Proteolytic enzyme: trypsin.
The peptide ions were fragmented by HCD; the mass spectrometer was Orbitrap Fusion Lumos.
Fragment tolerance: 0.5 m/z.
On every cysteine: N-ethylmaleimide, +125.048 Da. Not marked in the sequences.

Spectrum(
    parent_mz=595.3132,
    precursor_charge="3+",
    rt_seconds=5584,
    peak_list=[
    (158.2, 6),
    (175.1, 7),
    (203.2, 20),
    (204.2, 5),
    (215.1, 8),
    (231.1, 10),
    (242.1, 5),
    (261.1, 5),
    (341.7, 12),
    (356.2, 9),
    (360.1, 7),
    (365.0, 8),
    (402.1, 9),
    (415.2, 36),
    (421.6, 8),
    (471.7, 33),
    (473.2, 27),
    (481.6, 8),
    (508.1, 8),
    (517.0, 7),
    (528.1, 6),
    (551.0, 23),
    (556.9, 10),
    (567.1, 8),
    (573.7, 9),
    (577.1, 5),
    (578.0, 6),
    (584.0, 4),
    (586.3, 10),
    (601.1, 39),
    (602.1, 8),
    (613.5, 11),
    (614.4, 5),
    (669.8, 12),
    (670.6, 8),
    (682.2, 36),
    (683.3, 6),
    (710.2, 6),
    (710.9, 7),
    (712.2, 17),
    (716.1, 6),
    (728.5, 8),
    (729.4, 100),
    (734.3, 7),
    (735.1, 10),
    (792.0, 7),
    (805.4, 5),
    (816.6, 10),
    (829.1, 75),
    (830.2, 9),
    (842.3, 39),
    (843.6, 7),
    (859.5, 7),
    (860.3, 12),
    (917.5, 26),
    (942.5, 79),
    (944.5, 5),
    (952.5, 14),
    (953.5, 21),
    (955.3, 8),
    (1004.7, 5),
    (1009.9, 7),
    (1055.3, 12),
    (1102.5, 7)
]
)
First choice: HDANIMFLIQQANIR
Confidence: 99%
Modifications: none
Formula: C78H126N24O22S
Calculated monoisotopic mass: 1782.9199 Da
Precursor mass error: -1.2 ppm
Explained intensity: 63%
Bonds covered: 9 of 14
Annotation:
ion	m/z
y(1)	175.1
b(6)²⁺	341.7
y(6)²⁺	365.0
y(3)	402.1
b(7)²⁺	415.2
y(7)²⁺	421.6
b(8)²⁺	471.7
y(4)	473.2
b(9)²⁺	528.1
b(5)	551.0
y(5)	601.1
y(5) iso1	602.1
b(6)	682.2
b(6) iso1	683.3
y(6)-NH3	712.2
y(6)	729.4
b(14)²⁺	805.4
b(7)	829.1
b(7) iso1	830.2
y(7)	842.3
b(8)	942.5
y(8)	955.3
b(9)	1055.3
y(9)	1102.5